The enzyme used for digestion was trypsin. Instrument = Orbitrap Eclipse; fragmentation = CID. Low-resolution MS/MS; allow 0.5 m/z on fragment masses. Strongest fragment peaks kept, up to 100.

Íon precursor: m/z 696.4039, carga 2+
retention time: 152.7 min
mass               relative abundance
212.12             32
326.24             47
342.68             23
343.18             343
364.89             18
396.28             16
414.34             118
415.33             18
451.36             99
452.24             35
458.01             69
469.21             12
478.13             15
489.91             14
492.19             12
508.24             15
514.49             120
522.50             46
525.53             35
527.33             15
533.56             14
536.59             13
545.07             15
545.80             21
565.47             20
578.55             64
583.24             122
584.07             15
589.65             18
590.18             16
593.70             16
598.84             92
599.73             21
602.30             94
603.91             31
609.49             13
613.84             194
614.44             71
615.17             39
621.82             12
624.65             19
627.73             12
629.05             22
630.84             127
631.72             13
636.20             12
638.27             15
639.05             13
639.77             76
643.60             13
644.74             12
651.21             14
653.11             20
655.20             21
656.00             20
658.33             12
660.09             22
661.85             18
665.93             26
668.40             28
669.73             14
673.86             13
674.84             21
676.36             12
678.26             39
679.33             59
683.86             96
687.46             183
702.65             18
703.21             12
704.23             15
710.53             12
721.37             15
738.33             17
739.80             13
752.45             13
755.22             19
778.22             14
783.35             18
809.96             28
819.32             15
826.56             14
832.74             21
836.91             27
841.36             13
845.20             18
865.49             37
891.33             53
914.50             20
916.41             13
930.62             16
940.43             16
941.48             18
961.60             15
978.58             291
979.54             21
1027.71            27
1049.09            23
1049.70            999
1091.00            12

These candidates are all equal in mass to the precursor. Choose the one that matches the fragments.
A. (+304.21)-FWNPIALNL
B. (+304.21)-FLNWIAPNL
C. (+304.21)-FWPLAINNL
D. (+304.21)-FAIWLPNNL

It is B, (+304.21)-FLNWIAPNL. Matching the b and y ions to the spectrum gives 4 for A, 10 for B, 3 for C and 3 for D.

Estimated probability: 0.99
Ion assignments: y3 343.18; y4 414.34; b2 565.47; b3 679.33; b4 865.49; b5 978.58; b6 1049.70; y3-17 326.24; parent-18^2 687.46; y4 iso1 415.33; b5 iso1 979.54